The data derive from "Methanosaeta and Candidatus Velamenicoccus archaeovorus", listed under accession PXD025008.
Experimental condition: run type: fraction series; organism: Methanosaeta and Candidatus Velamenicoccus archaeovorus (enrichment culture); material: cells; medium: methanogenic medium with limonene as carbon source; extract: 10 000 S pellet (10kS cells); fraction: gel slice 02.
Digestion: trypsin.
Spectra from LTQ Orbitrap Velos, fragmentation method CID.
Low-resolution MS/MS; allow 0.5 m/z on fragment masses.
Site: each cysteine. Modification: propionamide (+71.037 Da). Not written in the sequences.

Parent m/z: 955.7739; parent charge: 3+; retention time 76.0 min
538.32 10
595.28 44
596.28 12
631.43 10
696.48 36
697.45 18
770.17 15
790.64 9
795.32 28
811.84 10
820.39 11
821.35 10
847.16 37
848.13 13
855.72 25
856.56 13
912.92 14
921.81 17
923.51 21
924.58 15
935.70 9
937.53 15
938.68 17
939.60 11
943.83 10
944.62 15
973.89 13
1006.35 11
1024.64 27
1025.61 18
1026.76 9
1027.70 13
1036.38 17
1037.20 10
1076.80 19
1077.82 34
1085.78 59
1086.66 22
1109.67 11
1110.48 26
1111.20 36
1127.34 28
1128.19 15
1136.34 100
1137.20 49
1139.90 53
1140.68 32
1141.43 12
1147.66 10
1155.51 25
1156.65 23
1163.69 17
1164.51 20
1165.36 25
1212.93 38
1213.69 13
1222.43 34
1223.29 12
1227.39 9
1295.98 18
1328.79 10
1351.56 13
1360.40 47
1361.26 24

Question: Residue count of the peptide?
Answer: Number of residues: 26.

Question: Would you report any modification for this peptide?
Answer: None to report.

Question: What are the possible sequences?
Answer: {"DTDFSGHSFGNLFITAMTQVTGDFEK": "99%"}

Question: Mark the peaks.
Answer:
1136.34,b21²⁺
1085.78,b20²⁺
1360.40,b25²⁺
595.28,y5
847.16,b8 or b16-H2O²⁺
696.48,y6
1222.43,b23²⁺
795.32,y7
1024.64,y9
1155.51,y10
1165.36,b11
1156.65,y10 iso1
923.51,y8
1164.51,b22²⁺
697.45,y6 iso1
1025.61,y9 iso1
924.58,y8 iso1
770.17,b14²⁺
596.28,y5 iso1
820.39,b15²⁺
538.32,y4

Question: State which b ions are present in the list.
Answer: b11, b14, b15, b20, b21, b22, b23 and b25.